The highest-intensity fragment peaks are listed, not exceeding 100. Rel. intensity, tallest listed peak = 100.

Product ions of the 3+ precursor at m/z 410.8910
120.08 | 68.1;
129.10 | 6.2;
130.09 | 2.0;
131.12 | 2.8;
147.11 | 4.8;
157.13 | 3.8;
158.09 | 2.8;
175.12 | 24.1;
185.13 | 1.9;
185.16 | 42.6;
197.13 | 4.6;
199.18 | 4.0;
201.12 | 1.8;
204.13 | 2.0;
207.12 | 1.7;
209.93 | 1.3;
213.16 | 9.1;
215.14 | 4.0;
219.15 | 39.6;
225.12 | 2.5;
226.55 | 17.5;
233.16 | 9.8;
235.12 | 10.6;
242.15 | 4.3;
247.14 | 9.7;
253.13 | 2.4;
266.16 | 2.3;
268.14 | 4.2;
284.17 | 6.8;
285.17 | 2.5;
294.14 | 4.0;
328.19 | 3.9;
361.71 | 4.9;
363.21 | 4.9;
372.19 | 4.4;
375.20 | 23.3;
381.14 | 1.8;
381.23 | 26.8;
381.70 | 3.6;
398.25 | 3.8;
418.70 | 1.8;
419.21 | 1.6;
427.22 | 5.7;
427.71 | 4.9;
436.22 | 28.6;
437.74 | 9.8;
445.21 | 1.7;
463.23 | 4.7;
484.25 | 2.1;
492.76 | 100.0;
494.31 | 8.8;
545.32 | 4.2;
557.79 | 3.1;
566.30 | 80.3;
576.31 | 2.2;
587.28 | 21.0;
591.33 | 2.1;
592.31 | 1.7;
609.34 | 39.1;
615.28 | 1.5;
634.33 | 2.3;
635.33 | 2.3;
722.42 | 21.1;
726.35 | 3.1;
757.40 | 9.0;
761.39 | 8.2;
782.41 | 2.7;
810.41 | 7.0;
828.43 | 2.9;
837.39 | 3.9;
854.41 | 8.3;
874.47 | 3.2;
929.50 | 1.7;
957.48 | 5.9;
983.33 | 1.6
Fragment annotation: 175.12 = y(1)+ +R, 375.20 = y(3)+ +AE, 587.28 = y(5)+ +PD, 294.14 = y(5)++, 372.19 = y(6)++ +R, 436.22 = y(7)++ +Q, 492.76 = y(8)++ +I, 566.30 = y(9)++ +F, 247.14 = b(2)+ +VF, 158.09 = y(1)-NH3+, 726.35 = y(6)-NH3+, 854.41 = y(7)-NH3+, 427.22 = y(7)-H2O++, 427.71 = y(7)-NH3++, 484.25 = y(8)-NH3++, 557.79 = y(9)-NH3++, 219.15 = a(2)+, 242.15 = internal-IQ, 285.17 = internal-QR, 398.25 = internal-IQR, 545.32 = internal-FIQR, 120.08 = immonium F
Best hit: VFIQRPDAER
Posterior probability: 99%
Alternatives: none close
Modified residues: none
Molecular formula: C54H87N17O16
Explained intensity: 57%
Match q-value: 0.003
Probable co-eluting peptide: VLDLPHK/2 at m/z 411.25, with 147.11 = y(1)+, 213.16 = b(2)+, 284.17 = y(2)+, 328.19 = b(3)+, 494.31 = y(4)+, 609.34 = y(5)+, 722.42 = y(6)+

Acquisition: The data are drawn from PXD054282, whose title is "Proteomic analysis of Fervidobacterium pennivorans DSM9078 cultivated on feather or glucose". Sample origin: Fervidobacterium pennivorans DSM 9078. The sample: strain: DSM 9078; genome: CP003260. Enzymatic digestion was performed using trypsin. MS used: Orbitrap Exploris 480.